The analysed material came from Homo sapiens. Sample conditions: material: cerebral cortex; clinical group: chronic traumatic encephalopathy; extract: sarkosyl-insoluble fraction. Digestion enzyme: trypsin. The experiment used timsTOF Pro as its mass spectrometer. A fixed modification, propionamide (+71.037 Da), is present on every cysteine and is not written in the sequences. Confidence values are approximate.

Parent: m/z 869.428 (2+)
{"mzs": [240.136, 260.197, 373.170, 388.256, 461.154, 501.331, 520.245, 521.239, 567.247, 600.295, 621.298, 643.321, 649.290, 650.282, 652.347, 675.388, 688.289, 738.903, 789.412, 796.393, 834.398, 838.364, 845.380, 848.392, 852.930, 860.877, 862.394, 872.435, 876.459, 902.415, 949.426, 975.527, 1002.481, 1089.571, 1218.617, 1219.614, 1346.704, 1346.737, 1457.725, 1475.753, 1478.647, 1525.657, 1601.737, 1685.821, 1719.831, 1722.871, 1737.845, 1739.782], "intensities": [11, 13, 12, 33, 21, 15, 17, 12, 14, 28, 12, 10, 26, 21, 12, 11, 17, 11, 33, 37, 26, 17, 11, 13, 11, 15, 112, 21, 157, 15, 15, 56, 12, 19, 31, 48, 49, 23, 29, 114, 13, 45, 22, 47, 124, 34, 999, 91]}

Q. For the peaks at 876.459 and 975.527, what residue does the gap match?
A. The separation is 99.068, consistent with valine (V) at residue mass 99.068.

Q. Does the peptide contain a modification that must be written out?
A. No.

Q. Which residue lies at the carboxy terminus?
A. K = lysine.

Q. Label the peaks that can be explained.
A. 1737.85 = parent | 876.46 = y7 | 1475.75 = y12 | 862.39 = b7 | 975.53 = y8 | 1346.70 = y11 | 388.26 = y3 | 1218.62 = y10 | 1457.73 = y12-H2O | 649.29 = b5 | 834.40 = a7 | 1089.57 = y9 | 520.25 = b4 | 501.33 = y4 | 949.43 = b8 | 260.20 = y2 | 1478.65 = b12 | 373.17 = internal DEK | 675.39 = y5

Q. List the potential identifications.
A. FDEKENVSNCIQLK
Chance of being right: 0.99

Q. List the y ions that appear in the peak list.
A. y2, y3, y4, y5, y7, y8, y9, y10, y11 and y12.